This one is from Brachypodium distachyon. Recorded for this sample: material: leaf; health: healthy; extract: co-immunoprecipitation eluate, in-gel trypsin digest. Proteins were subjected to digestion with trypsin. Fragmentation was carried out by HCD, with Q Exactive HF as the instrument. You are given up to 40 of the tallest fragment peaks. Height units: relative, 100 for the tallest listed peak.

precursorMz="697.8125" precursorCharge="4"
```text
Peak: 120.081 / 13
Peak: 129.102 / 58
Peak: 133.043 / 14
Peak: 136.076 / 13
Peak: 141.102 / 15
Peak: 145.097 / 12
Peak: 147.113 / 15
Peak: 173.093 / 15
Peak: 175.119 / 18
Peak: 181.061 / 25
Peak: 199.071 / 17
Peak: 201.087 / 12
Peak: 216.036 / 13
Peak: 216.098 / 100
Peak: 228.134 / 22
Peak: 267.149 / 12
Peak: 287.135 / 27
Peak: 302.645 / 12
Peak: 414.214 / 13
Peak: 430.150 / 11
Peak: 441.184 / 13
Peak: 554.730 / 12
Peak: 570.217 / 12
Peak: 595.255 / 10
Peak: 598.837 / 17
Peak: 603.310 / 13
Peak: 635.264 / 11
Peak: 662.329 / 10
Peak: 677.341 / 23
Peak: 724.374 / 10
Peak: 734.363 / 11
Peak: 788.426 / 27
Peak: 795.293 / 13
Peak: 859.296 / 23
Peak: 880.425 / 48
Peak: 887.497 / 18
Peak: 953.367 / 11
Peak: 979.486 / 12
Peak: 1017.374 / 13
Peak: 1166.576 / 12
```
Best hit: SQAETGEIKGHYLNATAGTC(cam)EEM(ox)M(ox)K
How sure: good, 90%
Lower-ranked matches: none
Error: +2.1 ppm; Intensity explained: 44%; Cleavages seen: 6 of 24; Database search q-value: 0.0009; Observed mass: 2787.221 Da
What each peak is: y_1-H2O = 129.102, immonium C(cam) = 133.043, immonium Y = 136.076, y_1 = 147.113, b_2-NH3 = 199.071, b_2 = 216.098, b_3 = 287.135, int. HYL = 414.214, y_6^2+ = 430.150, y_3 = 441.184, y_6 = 859.296, y_8-CH4SO = 953.367, y_8 = 1017.374